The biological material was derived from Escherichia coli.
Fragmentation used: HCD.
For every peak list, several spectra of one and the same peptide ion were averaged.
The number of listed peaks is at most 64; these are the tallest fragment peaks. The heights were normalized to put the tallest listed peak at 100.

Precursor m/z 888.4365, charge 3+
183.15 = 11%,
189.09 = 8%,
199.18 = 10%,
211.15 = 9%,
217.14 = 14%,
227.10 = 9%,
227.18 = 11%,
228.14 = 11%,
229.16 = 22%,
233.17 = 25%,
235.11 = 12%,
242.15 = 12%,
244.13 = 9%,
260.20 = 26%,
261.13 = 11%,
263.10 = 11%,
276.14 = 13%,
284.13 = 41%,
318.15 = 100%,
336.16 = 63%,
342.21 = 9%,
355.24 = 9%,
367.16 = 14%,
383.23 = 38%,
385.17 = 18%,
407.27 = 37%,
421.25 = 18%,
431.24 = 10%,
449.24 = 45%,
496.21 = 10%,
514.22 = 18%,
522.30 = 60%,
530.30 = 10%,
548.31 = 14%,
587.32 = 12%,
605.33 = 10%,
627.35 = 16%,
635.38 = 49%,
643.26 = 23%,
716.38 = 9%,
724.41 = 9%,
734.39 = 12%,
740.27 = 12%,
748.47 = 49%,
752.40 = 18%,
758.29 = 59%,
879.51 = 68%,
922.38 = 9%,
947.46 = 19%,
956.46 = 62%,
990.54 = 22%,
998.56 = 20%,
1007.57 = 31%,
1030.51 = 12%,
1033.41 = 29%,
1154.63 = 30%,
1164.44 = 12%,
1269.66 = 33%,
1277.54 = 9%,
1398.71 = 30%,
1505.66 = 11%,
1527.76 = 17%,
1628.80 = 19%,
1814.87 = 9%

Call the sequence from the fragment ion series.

A precursor at m/z 888.4365 with charge 3+ means a neutral mass of 2662.288 Da.

y series, C-terminal end first, starting from the mass of water plus a proton (19.018):
y2 260.20: +241.18 = a mass that would fit K + L/I
y3 407.27: +147.07 = F
y4 522.30: +115.03 = D
y5 635.38: +113.08 = L/I
y6 748.47: +113.09 = L/I
y7 879.51: +131.04 = M
y8 1007.57: +128.06 = Q
y9 1154.63: +147.06 = F
y10 1269.66: +115.03 = D
y11 1398.71: +129.05 = E
y12 1527.76: +129.05 = E
y13 1628.80: +101.04 = T
y ion 1814.87: +186.07 = a mass that would fit W, or A + D, or E + G
Step from the last y ion to MH+: 848.42 = a gap that this step does not resolve

b series (read from the N-terminus; start 1.007, a proton):
b2 189.09: +188.08 = a mass that would fit S + T
b3 336.16: +147.07 = F
b4 449.24: +113.08 = L/I
b5 548.31: +99.07 = V
b6 605.33: +57.02 = G
b7 752.40: +147.07 = F

Between the cleavages of b 752.40 and y 1814.87, by the precursor mass: 97.03 = P

Together the steps give [gap 188.08]FLVGFP[gap 186.07]TEEDFQMLLDF[gap 241.18], with each open stretch written as its mass. Leu and Ile weigh the same, so both are written L.

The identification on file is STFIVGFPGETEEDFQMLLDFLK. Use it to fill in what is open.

Gap 188.08 -> ST (188.080)
Gap 186.07 -> GE (186.064)
Gap 241.18 -> LK (241.179)
Total: 2662.288 Da calculated, 2662.288 Da from the precursor.

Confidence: 0.99
Marked peaks: b2 = 189.09, internal-LL-CO = 199.18, internal-LL = 227.18, internal-DF-CO = 235.11, y2 = 260.20, internal-DF = 263.10, internal-FQ = 276.14, internal-PGE = 284.13, b3-H2O = 318.15, b3 = 336.16, internal-LLD = 342.21, internal-PGET = 385.17, y3 = 407.27, a4 = 421.25, b4-H2O = 431.24, b4 = 449.24, internal-PGETE = 514.22, y4 = 522.30, b5-H2O = 530.30, b5 = 548.31, b6-H2O = 587.32, b6 = 605.33, y5 = 635.38, internal-PGETEE = 643.26, a7 = 724.41, b7-H2O = 734.39, y6 = 748.47, b7 = 752.40, y7 = 879.51, y16-H2O++ = 947.46, y16++ = 956.46, y8-NH3 = 990.54, y8 = 1007.57, y9 = 1154.63, y10 = 1269.66, y11 = 1398.71, y12 = 1527.76, y13 = 1628.80, y15 = 1814.87